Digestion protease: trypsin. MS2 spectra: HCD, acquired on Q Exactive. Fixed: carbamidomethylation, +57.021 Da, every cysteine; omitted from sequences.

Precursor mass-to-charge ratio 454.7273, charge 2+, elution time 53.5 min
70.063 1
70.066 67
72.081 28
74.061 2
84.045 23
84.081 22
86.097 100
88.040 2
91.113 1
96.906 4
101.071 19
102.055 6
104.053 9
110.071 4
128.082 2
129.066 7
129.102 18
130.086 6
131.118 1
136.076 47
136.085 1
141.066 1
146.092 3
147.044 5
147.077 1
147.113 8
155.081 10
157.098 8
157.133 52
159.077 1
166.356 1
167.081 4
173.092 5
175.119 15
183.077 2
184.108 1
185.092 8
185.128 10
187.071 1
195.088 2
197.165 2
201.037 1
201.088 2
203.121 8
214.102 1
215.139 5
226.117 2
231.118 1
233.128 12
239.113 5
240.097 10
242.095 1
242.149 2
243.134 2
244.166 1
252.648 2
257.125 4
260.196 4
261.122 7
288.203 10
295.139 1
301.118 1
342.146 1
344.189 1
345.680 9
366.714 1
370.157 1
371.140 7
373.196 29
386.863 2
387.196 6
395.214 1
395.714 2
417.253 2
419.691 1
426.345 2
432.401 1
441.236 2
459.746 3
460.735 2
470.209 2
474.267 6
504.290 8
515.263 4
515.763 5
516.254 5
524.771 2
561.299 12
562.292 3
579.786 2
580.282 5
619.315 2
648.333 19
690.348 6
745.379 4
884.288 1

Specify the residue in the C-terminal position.
R, arginine.

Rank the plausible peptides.
1. YPSSGELR [confident]

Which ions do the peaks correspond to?
y(1) (175.12), y(2) (288.20), y(4) (474.27), y(5) (561.30), y(6) (648.33), y(7) (745.38), y(7)^2 (373.20), b(2) (261.12), a(2) (233.13), int. PS-CO (157.10), int. GE-CO (159.08), int. PS-H2O (167.08), int. PS (185.09), int. GE (187.07), int. EL-CO (215.14), int. EL (243.13), Imm-P (70.07), Imm-E-H2O (84.05), Imm-L/I (86.10), Imm-E (102.06), Imm-Y (136.08)

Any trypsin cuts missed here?
No, none.

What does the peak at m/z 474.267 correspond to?
At m/z 474.267 the ion is y(4), which denotes the last 4 residues (GELR), charge 1+.

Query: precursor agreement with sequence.
Compared with the calculated m/z (454.7272), the error amounts to +0.1 ppm.